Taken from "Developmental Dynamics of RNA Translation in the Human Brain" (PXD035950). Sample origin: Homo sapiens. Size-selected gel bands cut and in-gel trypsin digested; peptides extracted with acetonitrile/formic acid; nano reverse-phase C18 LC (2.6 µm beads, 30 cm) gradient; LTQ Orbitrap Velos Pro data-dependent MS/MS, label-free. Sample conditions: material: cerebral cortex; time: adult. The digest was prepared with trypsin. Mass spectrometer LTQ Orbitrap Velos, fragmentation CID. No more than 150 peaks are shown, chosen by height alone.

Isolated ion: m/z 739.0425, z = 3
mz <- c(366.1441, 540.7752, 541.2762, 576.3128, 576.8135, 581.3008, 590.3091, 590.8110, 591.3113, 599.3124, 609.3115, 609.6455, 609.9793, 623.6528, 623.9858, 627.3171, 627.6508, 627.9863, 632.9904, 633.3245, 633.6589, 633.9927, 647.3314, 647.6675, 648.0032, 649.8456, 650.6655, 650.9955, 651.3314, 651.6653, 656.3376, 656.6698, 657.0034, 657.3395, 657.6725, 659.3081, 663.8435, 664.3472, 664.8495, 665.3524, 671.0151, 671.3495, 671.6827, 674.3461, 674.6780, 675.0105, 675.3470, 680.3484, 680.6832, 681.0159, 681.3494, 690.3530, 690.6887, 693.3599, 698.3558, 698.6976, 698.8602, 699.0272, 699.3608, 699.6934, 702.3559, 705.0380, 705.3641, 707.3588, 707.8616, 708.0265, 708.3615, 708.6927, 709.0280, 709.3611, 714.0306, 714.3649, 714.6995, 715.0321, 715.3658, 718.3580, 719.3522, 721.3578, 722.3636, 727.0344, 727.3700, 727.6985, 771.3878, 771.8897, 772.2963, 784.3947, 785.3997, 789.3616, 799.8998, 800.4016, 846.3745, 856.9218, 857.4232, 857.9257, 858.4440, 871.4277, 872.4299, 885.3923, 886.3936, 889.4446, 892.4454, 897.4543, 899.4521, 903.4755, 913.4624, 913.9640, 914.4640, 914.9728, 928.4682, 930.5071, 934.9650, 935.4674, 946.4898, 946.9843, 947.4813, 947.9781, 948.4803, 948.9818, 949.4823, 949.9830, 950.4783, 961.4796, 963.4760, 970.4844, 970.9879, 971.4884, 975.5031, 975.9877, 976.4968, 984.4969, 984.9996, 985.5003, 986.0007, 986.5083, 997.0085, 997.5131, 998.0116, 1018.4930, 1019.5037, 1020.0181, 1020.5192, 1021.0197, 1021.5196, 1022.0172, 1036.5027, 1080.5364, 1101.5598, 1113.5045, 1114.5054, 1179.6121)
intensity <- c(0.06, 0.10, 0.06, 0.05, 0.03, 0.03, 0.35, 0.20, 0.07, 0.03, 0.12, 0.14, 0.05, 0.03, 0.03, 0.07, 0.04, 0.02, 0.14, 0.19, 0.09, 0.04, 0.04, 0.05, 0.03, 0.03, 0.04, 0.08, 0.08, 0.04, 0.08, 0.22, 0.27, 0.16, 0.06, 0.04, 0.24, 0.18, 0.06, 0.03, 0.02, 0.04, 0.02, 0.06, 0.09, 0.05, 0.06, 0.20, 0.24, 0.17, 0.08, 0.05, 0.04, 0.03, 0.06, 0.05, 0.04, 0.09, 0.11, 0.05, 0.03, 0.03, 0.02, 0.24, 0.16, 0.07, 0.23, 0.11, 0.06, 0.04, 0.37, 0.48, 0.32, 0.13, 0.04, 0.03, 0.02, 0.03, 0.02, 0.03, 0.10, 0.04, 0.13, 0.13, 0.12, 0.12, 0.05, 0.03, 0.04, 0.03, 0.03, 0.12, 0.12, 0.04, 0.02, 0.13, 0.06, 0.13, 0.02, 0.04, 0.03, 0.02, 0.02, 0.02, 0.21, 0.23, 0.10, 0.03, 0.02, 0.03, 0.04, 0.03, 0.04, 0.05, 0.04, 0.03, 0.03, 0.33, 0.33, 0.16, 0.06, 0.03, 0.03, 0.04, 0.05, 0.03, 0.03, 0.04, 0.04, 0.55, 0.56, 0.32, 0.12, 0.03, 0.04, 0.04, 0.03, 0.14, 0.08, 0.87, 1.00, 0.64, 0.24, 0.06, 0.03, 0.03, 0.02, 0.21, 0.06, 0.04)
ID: TKEQASHLGGAVFSGAGNIAAATG (confident, 99%)
Modified residues: none; Monoisotopic mass: 2214.1029 Da; Explained intensity: 58%; Backbone bonds with an ion: 11 of 23; Protein match: Beta-synuclein (SNCB, Q16143); Organism: Homo sapiens; Neutral mass: 2214.106 Da; Cleavage: one end was not made by the enzyme; Order not fixed by the main ion series: T1-A11, G15-A16, T23-G24
What each peak is:
y8	674.3461
y11 +SGA	889.4446
y12 +F	1036.5027
b11	1080.5364
b11^2+	540.7752
b12 +V	1179.6121
b12^2+	590.3091
b13^2+ +F	663.8435
b14^2+ +S	707.3588
b16^2+ +GA	771.3878
b17^2+ +G	799.8998
b18^2+ +N	856.9218
b19^2+ +I	913.4624
b20^2+ +A	948.9818
b21^2+ +A	984.4969
b22^2+ +A	1020.0181
y7-H2O	599.3124
y8-H2O	656.3376
y9-H2O	727.3700
y10-H2O	784.3947
y11-H2O	871.4277
y12-H2O	1018.4930
b12-H2O^2+	581.3008
b14-H2O^2+	698.3558
b21-H2O^2+	975.5031
b21-NH3^2+	975.9877
b11^2+ iso1	541.2762
b12^2+ iso1	590.8110
b12^2+ iso2	591.3113
b13^2+ iso1	664.3472
b13^2+ iso2	664.8495
b13^2+ iso3	665.3524
b14-H2O^2+ iso1	698.8602
b14^2+ iso1	707.8616
b14^2+ iso2	708.3615
b16^2+ iso1	771.8897
y10-H2O iso1	785.3997
b17^2+ iso1	800.4016
b18^2+ iso1	857.4232
b18^2+ iso2	857.9257
y11-H2O iso1	872.4299
b19^2+ iso1	913.9640
b19^2+ iso2	914.4640
b19^2+ iso3	914.9728
b20^2+ iso1	949.4823
b20^2+ iso2	949.9830
b20^2+ iso3	950.4783
b21-NH3^2+ iso1	976.4968
b21^2+ iso1	984.9996
b21^2+ iso2	985.5003
b21^2+ iso3	986.0007
y12-H2O iso1	1019.5037
b22^2+ iso1	1020.5192
b22^2+ iso2	1021.0197
b22^2+ iso3	1021.5196